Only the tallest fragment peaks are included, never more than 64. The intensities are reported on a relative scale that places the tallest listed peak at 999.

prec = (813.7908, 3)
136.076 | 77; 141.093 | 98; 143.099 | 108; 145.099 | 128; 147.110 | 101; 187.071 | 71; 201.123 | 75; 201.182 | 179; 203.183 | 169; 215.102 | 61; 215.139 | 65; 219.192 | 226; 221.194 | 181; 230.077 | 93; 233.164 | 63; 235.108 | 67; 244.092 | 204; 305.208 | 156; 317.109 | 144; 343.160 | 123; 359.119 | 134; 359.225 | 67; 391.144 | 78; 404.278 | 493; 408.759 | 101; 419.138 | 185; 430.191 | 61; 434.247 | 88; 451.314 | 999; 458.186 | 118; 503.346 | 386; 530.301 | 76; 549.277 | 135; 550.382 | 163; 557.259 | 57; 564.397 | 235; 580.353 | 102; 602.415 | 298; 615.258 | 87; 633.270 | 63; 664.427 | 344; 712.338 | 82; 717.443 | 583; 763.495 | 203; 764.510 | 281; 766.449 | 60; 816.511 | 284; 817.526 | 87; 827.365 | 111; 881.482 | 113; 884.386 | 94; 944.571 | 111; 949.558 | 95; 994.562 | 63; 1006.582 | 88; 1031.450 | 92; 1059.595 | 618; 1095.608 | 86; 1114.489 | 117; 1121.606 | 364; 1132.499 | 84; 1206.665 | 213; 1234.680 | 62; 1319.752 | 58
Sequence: [+304.2054]-VVVDVQDFINGGEVNVK[+304.2054], probability 99%
Formula: C95[13C]14H179N27[15N]2O33
Calculated monoisotopic mass: 2438.3630 Da
Mass error: -5.1 ppm
Share of listed intensity explained: 52%
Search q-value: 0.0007
Source protein: SHSP domain-containing protein (C7M84_019848, A0A3R7NMZ6)
Taxon: Penaeus vannamei
Neutral mass: 2438.351 Da
Order not shown by the fragments: G12-E13
Assigned peaks:
136.076 | 77 <?>; 141.093 | 98 <?>; 143.099 | 108 <?>; 145.099 | 128 <?>; 147.110 | 101 <?>; 187.071 | 71 <internal GE>; 201.123 | 75 <?>; 201.182 | 179 <?>; 203.183 | 169 <?>; 215.102 | 61 <internal VD>; 215.139 | 65 <?>; 219.192 | 226 <?>; 221.194 | 181 <?>; 230.077 | 93 <?>; 233.164 | 63 <?>; 235.108 | 67 <?>; 244.092 | 204 <internal QD>; 305.208 | 156 <?>; 317.109 | 144 <?>; 343.160 | 123 <internal DVQ>; 359.119 | 134 <?>; 359.225 | 67 <?>; 391.144 | 78 <?>; 404.278 | 493 <b(1)+>; 408.759 | 101 <?>; 419.138 | 185 <?>; 430.191 | 61 <?>; 434.247 | 88 <?>; 451.314 | 999 <y(1)+>; 458.186 | 118 <internal DVQD>; 503.346 | 386 <b(2)+>; 530.301 | 76 <?>; 549.277 | 135 <?>; 550.382 | 163 <y(2)+>; 557.259 | 57 <?>; 564.397 | 235 <?>; 580.353 | 102 <?>; 602.415 | 298 <b(3)+>; 615.258 | 87 <?>; 633.270 | 63 <?>; 664.427 | 344 <y(3)+>; 712.338 | 82 <?>; 717.443 | 583 <b(4)+>; 763.495 | 203 <y(4)+>; 764.510 | 281 <?>; 766.449 | 60 <?>; 816.511 | 284 <b(5)+>; 817.526 | 87 <?>; 827.365 | 111 <?>; 881.482 | 113 <?>; 884.386 | 94 <?>; 944.571 | 111 <b(6)+>; 949.558 | 95 <y(6)+>; 994.562 | 63 <?>; 1006.582 | 88 <y(7)+>; 1031.450 | 92 <?>; 1059.595 | 618 <b(7)+>; 1095.608 | 86 <?>; 1114.489 | 117 <?>; 1121.606 | 364 <?>; 1132.499 | 84 <?>; 1206.665 | 213 <b(8)+>; 1234.680 | 62 <?>; 1319.752 | 58 <b(9)+>

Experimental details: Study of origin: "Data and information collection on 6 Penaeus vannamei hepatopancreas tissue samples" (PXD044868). Sampled organism(s): Penaeus vannamei. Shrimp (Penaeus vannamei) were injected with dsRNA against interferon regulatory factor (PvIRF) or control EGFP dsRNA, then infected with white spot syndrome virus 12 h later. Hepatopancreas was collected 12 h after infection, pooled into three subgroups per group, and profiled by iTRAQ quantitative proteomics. Experimental condition: material: hepatopancreas; treatment: white spot syndrome virus infection; time: 12 h post infection. The proteins underwent trypsin digestion. Instrument = Q Exactive HF.